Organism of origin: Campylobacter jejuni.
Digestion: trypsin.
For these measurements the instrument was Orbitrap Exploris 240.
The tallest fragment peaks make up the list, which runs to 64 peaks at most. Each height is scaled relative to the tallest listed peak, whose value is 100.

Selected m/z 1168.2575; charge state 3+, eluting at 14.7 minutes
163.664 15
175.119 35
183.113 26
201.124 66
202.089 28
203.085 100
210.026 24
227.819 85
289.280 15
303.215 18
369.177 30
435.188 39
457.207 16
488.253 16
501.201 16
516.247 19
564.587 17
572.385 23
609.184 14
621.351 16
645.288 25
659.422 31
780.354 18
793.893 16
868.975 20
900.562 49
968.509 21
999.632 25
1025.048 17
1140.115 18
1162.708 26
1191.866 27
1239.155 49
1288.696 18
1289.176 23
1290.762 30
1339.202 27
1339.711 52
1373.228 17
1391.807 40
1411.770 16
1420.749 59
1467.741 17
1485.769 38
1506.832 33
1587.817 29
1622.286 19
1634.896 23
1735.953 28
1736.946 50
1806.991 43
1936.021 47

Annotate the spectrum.
y(1) (175.12) | a(2) (201.12) | y(2) (303.22) | b(4)-H2O (369.18) | TGFE internal (435.19) | b(5)-H2O (516.25) | y(5) (572.39) | b(6)-H2O (645.29) | y(6) (659.42) | y(8) (900.56) | y(18) 2+ (968.51) | y(9) (999.63) | y(19) 2+ (1025.05) | y(10) (1162.71) | y(23) 2+ (1239.16) | y(24) 2+ (1288.70) | y(12) (1290.76) | y(25) 2+ (1339.20) | y(25) 2+ iso1 (1339.71) | y(13) (1391.81) | y(26) 2+ (1420.75) | y(14) (1506.83) | y(15) (1634.90) | y(16) (1735.95) | y(16) iso1 (1736.95) | y(17) (1806.99) | y(18) (1936.02)

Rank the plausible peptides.
EVTGFEYTVAEDLIEATQDTGAYVQISGVLKR
Confidence: very high